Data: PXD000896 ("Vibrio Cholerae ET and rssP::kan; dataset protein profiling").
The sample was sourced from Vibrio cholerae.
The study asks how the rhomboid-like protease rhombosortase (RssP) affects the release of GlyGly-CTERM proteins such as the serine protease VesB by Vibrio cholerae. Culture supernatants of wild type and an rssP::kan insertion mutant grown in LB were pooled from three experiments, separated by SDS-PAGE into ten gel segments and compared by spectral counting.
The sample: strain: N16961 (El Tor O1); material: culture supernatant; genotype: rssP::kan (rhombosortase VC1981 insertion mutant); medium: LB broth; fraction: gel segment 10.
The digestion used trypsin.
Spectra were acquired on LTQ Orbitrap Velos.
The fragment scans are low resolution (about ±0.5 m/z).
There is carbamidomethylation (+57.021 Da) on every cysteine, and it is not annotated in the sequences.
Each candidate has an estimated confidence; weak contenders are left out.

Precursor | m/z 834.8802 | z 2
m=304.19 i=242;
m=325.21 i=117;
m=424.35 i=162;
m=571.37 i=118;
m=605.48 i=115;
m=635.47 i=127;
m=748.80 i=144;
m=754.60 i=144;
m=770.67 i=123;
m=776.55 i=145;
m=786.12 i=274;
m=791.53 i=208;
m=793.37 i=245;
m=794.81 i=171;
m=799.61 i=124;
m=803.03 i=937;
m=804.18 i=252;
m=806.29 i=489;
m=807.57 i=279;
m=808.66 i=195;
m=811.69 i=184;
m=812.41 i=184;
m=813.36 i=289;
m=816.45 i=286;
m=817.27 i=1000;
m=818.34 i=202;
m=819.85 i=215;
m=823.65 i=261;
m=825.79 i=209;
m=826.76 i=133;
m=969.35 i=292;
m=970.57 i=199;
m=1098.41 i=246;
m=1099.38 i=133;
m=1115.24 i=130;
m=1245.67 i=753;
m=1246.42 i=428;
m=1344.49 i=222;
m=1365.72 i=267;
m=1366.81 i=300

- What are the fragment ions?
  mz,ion
304.19,y2 +ER
806.29,y7
969.35,y8 +Y
1098.41,y9 +E
1245.67,y10 +M[Oxidation]
1344.49,y11 +V
325.21,b3 +PNL
424.35,b4 +V
571.37,b5 +M[Oxidation]
825.79,parent-H2O++
1099.38,y9 M+1

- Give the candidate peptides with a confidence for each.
  PNLVM[Oxidation]EYSNSVDER
Confidence in the match: 0.99

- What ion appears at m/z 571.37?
  m/z 571.37 represents b5, namely the first 5 residues (PNLVM), charge 1+.

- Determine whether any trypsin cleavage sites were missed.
  None were missed.

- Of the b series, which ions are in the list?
  b3, b4 and b5.